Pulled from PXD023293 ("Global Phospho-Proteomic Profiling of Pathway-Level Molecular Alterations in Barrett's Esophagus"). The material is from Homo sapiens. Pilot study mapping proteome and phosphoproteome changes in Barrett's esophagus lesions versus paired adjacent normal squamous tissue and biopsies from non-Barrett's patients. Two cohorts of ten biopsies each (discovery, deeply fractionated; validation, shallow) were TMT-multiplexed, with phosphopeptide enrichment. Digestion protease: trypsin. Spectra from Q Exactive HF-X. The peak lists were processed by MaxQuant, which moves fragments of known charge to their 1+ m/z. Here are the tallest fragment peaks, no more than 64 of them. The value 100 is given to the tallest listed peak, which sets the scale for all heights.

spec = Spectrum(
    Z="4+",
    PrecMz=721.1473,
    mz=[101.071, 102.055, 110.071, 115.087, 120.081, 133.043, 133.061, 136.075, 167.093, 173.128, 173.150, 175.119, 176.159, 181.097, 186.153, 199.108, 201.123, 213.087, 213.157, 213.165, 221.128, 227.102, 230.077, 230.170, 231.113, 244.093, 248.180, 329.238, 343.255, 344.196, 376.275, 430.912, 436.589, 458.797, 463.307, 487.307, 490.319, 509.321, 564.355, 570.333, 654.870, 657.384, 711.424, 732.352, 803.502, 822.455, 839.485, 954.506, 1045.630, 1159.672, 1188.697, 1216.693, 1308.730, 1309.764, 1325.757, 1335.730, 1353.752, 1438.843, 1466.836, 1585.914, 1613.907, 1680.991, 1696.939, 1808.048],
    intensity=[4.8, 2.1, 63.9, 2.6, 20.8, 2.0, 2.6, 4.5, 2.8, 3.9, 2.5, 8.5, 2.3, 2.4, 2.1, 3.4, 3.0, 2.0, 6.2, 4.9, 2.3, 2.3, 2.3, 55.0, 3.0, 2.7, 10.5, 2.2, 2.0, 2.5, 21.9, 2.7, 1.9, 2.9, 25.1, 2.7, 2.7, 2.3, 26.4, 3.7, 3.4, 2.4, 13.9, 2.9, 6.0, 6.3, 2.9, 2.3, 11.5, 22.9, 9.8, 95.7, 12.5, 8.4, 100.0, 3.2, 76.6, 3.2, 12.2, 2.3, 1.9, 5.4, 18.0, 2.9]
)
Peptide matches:
1. [TMT6plex]-SK[TMT6plex]EIENGHIFTVNDQFTSK[TMT6plex] (0.99)
Mods: a TMT 6/10/11-plex tag on the N-terminus, a TMT 6/10/11-plex tag on K2 and a TMT 6/10/11-plex tag on K19
Elemental formula: C120[13C]12H208N29[15N]3O39
Calculated monoisotopic mass: 2880.5590 Da
Error: +0.4 ppm
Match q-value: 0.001
From protein: Cullin-3 (CUL3, Q13618)
Protein positions: 650-668
Precursor neutral mass: 2880.560 Da
What each peak is: 1325.757: a8, 1216.693: b7, 1353.752: b8, 110.071: immonium H, 230.170: intact tag, 564.355: y3, 463.307: y2, 1159.672: b6, 376.275: y1, 120.081: immonium F, 1696.939: b11-H2O, 711.424: y4, 1466.836: b9, 1045.630: b5, 1188.697: a7, 822.455: y5-NH3, 803.502: b3, 101.071: immonium Q, 173.128: int(TV-CO), 1438.843: a9, 1335.730: b8-H2O, 201.123: int(TV), 839.485: y5, 458.797: b4++, 244.093: int(EN), 487.307: int(K[TMT6plex]E), 230.077: int(ND), 954.506: y6, 1585.914: a10, 102.055: immonium E, 1613.907: b10